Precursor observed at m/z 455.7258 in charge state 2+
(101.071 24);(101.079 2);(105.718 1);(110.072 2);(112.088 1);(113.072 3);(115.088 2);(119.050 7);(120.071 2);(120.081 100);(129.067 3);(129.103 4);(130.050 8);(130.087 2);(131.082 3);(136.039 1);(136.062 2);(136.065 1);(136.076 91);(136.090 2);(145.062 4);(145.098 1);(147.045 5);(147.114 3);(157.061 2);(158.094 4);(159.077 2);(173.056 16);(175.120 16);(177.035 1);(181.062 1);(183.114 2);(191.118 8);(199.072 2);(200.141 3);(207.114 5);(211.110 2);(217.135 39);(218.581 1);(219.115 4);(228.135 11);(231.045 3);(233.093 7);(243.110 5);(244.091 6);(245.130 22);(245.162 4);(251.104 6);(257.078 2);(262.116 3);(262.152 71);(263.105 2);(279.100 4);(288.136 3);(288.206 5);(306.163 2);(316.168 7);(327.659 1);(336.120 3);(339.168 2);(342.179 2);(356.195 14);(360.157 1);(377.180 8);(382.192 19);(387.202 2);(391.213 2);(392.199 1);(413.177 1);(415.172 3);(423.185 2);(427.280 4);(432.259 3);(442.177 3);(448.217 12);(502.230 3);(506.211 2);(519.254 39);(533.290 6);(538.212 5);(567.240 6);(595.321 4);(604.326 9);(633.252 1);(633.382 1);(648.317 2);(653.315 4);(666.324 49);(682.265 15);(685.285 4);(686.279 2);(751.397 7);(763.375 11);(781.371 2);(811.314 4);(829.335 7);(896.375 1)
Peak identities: 120.081 (Imm-F), 262.152 (y2), 666.324 (y6), 217.135 (a2), 519.254 (y5), 245.130 (b2), 382.192 (y7^2), 175.120 (y1), 448.217 (y4), 763.375 (y7), 377.180 (y3), 191.118 (internal FA-28), 316.168 (internal PFA), 219.115 (internal FA), 158.094 (y1-17), 502.230 (y5-17), 648.317 (y6-18), 387.202 (internal PFAA), 392.199 (b3), 112.088 (Imm-R-17), 360.157 (y3-17)
Putative IDs:
1. FPFAAN[Deamidated]SR	high, 99%
Modified residues: deamidation on N6 | Monoisotopic mass: 909.4345 Da | Matched intensity: 51% | Protein's organism: Saccharomyces cerevisiae | Precursor neutral mass: 909.437 Da

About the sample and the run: The sample was obtained from Saccharomyces cerevisiae. Sample details: material: mitochondria; genotype: wild type; method: Orbitrap Exploris 480, DDA positive mode. Protease for the digest: trypsin. Fragmented by HCD.